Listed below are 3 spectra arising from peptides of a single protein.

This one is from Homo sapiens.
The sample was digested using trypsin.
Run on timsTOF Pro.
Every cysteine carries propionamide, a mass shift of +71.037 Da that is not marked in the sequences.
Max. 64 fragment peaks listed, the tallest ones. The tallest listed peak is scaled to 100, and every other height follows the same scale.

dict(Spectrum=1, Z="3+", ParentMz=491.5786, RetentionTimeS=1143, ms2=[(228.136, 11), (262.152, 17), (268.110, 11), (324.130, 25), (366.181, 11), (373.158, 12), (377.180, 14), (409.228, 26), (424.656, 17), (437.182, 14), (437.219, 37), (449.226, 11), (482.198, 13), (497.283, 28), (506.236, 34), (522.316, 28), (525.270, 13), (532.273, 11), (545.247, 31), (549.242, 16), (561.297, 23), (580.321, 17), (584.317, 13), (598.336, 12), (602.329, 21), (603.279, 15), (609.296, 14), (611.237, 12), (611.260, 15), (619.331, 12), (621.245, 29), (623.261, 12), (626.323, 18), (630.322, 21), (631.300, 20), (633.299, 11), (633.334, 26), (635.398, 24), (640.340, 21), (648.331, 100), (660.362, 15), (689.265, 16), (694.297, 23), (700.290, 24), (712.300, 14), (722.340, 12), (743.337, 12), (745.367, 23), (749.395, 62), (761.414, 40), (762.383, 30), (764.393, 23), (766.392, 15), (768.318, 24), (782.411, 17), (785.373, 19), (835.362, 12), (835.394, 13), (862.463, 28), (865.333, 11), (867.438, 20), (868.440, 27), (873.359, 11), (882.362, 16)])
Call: HADICTLSEKER
Confidence: 99%
Assigned peaks: 561.30 (y4); 648.33 (y5); 761.41 (y6); 862.46 (y7); 324.13 (b3); 611.26 (b5); 630.32 (y5-H2O); 631.30 (y5-NH3); 694.30 (b6-H2O)

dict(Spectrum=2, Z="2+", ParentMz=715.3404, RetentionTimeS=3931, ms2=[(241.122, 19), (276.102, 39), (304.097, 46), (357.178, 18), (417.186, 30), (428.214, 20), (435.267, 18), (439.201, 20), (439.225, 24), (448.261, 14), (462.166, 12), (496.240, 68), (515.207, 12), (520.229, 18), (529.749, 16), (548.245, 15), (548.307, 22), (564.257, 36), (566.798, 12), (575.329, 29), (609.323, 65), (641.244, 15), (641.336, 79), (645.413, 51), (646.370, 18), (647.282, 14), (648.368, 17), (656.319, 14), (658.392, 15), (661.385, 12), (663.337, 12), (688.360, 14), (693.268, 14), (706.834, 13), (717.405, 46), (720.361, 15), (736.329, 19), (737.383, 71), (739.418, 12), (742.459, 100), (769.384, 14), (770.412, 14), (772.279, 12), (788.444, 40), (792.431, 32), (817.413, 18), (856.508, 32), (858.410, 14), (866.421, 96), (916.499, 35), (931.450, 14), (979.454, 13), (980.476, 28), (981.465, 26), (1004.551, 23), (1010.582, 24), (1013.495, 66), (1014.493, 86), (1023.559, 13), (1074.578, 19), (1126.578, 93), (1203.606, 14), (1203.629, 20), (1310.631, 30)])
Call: CELFEQLGEYK
Confidence: 99%
Assigned peaks: 439.23 (y3); 496.24 (y4); 609.32 (y5); 737.38 (y6); 866.42 (y7); 1013.50 (y8); 1126.58 (y9); 304.10 (b2); 417.19 (b3); 564.26 (b4); 720.36 (y6-NH3); 276.10 (a2); 706.83 (precursor-NH3++); 428.21 (int. EQLG)

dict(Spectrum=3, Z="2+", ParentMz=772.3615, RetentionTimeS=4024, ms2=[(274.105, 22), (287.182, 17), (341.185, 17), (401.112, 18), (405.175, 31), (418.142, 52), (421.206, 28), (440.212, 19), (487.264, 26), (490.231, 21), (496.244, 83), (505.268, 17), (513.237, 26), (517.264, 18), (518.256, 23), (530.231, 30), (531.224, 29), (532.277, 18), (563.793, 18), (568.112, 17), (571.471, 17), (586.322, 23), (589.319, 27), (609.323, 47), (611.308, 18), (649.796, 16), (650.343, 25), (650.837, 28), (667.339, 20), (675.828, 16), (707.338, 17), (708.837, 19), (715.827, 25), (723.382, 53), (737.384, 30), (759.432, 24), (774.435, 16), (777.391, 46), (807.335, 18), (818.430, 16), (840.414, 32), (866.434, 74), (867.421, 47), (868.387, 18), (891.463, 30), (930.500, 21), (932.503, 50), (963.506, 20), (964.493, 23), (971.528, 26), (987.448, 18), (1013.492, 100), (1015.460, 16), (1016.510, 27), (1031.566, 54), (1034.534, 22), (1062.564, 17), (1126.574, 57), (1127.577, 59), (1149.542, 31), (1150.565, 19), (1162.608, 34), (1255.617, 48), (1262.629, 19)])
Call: NCELFEQLGEYK
Confidence: 99%
Assigned peaks: 496.24 (y4); 609.32 (y5); 737.38 (y6); 866.43 (y7); 1013.49 (y8); 1126.57 (y9); 563.79 (y9++); 1255.62 (y10); 418.14 (b3); 531.22 (b4); 807.34 (b6); 421.21 (y3-H2O); 401.11 (b3-NH3); 405.18 (int. FEQ); 1127.58 (y9 iso1)

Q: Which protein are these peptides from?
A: Albumin (ALB, P02768).

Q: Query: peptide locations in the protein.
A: NCELFEQLGEYK (415-426), CELFEQLGEYK (416-426), HADICTLSEKER (534-545).

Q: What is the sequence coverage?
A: 24 of 609 residues, which is 4%.